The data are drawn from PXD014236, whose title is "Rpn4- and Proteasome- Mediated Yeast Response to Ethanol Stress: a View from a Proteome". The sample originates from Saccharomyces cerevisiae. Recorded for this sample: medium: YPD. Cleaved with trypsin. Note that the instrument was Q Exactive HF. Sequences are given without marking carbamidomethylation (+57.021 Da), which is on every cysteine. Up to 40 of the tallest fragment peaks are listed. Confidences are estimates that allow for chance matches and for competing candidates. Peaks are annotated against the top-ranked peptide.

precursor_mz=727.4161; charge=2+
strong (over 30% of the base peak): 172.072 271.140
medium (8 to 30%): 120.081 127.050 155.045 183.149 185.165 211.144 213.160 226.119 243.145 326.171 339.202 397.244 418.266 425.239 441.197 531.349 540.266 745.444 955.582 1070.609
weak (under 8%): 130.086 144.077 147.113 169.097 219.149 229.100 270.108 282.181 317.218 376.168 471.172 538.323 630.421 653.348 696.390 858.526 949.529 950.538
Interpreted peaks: y1 +K (147.11), y3 +GI (317.22), y4 +T (418.27), y5 +I (531.35), y6 +V (630.42), y7 +D (745.44), y8 +L (858.53), y9 +P (955.58), y10 +D (1070.61), b2 +GN (172.07), b3 +V (271.14), y1-NH3 (130.09), b2-NH3 (155.05), a2 (144.08), a3 (243.15), internal PL-CO (183.15), internal VI-CO (185.17), internal PL (211.14), internal VI (213.16), internal IDP (326.17), internal VIDP (425.24), internal DPLD (441.20), internal PLDVI (538.32)
Proposed sequence: GNVIDPLDVITGIK (confident, 99%)
Molecular formula: C65H112N16O21; Mass error: -0.8 ppm; Backbone bonds with an ion: 11 of 13; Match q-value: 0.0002; Protein's organism: Saccharomyces cerevisiae; Residues whose order the peaks leave open: G1-N2, G12-I13